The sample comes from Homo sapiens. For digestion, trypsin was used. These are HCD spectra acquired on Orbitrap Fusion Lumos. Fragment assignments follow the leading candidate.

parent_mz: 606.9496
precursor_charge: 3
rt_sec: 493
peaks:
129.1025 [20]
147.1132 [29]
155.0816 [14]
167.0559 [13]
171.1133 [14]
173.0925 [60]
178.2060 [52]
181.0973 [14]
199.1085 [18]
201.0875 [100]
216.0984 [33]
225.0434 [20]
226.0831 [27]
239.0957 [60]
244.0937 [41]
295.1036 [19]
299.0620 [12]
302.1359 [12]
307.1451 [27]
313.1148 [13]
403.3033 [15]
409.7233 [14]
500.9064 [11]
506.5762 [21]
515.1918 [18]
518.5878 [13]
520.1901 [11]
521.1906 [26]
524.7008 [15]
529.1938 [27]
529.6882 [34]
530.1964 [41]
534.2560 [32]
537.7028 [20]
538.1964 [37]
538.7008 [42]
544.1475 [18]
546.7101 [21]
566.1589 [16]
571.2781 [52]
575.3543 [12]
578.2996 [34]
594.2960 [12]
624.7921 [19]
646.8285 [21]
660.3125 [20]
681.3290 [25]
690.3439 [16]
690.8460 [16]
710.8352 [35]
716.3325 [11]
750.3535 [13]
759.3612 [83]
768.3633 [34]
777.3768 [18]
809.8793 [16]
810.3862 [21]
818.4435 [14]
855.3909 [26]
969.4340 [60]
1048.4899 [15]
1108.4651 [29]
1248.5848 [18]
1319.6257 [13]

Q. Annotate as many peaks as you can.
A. y1-H2O 129.10 | y1 147.11 | a2 173.09 | b2 201.09 | b3 302.14 | y3 403.30 | y7^2 409.72 | y14^3 506.58 | b6 571.28 | y5 575.35 | y11^2 624.79 | y12^2 660.31 | y13^2 710.84 | y14-H2O^2 750.35 | y14^2 759.36 | y15^2 809.88 | y15^2 iso1 810.39 | y7 818.44 | y9 1048.49 | y11 1248.58 | y12 1319.63

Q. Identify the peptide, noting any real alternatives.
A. AETPTAAEDDNEGDKKK, very high, 99%